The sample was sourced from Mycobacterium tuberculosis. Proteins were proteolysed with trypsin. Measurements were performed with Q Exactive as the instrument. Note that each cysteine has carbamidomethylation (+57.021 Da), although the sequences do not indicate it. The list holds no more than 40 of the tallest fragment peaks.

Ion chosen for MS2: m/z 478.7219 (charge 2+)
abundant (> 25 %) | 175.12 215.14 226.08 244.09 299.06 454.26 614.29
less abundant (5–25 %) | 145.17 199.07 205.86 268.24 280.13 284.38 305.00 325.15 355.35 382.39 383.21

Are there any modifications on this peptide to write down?
The answer is no.

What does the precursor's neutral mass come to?
Multiplying (m/z − 1.00728) by 2 gives a neutral mass of 955.429 Da.

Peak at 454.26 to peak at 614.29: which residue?
For a gap of 160.03, the match is cysteine (C) with carbamidomethylation, with residue mass 160.03.

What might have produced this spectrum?
ENVCAAHR (confidence 99%)

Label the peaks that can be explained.
175.12	y1
226.08	b2-H2O
244.09	b2
325.15	b3-H2O
454.26	y4
614.29	y5

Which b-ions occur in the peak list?
b2.

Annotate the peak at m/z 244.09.
What appears at m/z 244.09 is b2, namely the first 2 residues (EN), charge 1+.